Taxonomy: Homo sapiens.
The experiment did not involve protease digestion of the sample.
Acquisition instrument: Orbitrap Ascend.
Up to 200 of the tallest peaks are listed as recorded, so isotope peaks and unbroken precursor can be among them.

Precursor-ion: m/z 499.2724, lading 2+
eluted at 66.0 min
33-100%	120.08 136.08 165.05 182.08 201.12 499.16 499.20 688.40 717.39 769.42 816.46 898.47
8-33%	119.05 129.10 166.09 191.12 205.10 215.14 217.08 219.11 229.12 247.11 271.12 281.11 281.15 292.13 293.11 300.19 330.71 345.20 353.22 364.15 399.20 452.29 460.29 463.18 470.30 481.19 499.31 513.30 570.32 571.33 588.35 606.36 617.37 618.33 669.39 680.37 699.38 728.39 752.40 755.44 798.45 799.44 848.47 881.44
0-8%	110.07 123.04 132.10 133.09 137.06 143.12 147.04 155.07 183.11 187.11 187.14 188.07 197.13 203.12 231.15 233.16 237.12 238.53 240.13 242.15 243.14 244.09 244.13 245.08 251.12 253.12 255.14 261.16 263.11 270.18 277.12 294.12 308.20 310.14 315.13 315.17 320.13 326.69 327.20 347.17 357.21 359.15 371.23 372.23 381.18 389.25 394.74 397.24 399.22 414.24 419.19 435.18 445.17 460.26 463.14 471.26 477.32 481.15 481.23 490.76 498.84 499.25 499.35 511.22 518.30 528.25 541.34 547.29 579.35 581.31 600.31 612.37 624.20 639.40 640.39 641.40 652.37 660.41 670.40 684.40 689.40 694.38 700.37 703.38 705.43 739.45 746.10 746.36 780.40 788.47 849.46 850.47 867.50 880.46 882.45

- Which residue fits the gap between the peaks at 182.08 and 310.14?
  A difference of 128.06 is observed; it matches glutamine (Q), residue mass 128.06.

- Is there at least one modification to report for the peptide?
  No modification to report.

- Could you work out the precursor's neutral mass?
  The m/z less the proton mass (1.00728), all multiplied by 2, is 996.530 Da.

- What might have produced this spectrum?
  1) VEKIFAQY (high, 99%)

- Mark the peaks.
  120.08 is immonium F | 136.08 is immonium Y | 182.08 is y1+ | 191.12 is int(FA-CO) | 201.12 is a2+ | 219.11 is int(FA) | 229.12 is b2+ | 233.16 is int(IF-CO) | 261.16 is int(IF) | 292.13 is y2-H2O+ | 293.11 is y2-NH3+ | 294.12 is y2-NH3+ iso1 | 310.14 is y2+ | 347.17 is int(FAQ) | 353.22 is int(EKI-H2O) | 357.21 is b3+ | 364.15 is y3-NH3+ | 371.23 is int(EKI) | 381.18 is y3+ | 389.25 is int(KIF) | 452.29 is b4-H2O+ | 460.26 is int(IFAQ) | 460.29 is int(KIFA) | 470.30 is b4+ | 490.76 is precursor-NH3++ | 511.22 is y4-NH3+ | 518.30 is int(EKIF) | 528.25 is y4+ | 617.37 is b5+ | 688.40 is b6+ | 689.40 is b6+ iso1 | 752.40 is y6-NH3+ | 769.42 is y6+ | 788.47 is a7+ | 798.45 is b7-H2O+ | 799.44 is b7-NH3+ | 816.46 is b7+ | 880.46 is y7-H2O+ | 881.44 is y7-NH3+ | 882.45 is y7-NH3+ iso1 | 898.47 is y7+
Probable co-eluting peptide: FGVDKAVVY/2 at m/z 499.27, with 205.10 is b2+ | 281.15 is y2+ | 419.19 is b4+ | 547.29 is b5+ | 579.35 is y5+ | 618.33 is b6+ | 694.38 is y6+ | 717.39 is b7+ | 850.47 is y8+